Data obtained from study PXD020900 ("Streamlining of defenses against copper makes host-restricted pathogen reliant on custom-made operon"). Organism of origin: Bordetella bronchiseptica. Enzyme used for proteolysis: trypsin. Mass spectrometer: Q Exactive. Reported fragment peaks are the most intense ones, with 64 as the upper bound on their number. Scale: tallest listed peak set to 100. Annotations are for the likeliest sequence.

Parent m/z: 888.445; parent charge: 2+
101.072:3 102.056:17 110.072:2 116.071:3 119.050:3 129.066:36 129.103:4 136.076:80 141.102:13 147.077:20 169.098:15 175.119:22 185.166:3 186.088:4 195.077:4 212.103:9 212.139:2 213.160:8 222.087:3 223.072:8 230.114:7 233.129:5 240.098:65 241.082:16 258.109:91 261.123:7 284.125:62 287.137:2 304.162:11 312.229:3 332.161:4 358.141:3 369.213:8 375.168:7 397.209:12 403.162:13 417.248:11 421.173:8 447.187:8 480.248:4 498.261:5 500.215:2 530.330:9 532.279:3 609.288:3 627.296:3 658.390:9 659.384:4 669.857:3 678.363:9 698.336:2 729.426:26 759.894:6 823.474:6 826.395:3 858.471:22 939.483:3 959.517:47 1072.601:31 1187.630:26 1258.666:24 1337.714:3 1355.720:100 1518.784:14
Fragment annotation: 101.072 -> Imm-Q | 102.056 -> a1 | 136.076 -> Imm-Y | 141.102 -> internal PA-28 | 169.098 -> internal PA | 175.119 -> y1 | 230.114 -> a2 | 233.129 -> internal YP-28 | 240.098 -> b2-18 | 241.082 -> b2-17 | 258.109 -> b2 | 261.123 -> internal YP | 284.125 -> internal PAD | 287.137 -> y2-17 | 304.162 -> y2 | 332.161 -> internal YPA | 397.209 -> internal PADL | 403.162 -> b3-18 | 417.248 -> y3 | 421.173 -> b3 | 447.187 -> internal YPAD | 498.261 -> internal PADLT | 500.215 -> b4-18 | 530.330 -> y4 | 627.296 -> internal PADLTE | 658.390 -> y5 | 669.857 -> y12-17^2 | 678.363 -> y12^2 | 729.426 -> y6 | 759.894 -> y13^2 | 858.471 -> y7 | 959.517 -> y8 | 1072.601 -> y9 | 1187.630 -> y10 | 1258.666 -> y11 | 1337.714 -> y12-18 | 1355.720 -> y12 | 1518.784 -> y13
Candidate: EQYPADLTEAQLLER - secure
Chemical formula: C77H122N20O28
Intensity explained: 84%
Bond coverage: 13 of 14
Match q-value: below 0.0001
From protein: Bifunctional protein FolD (folD, Q7WJG1)
Protein's organism: Bordetella bronchiseptica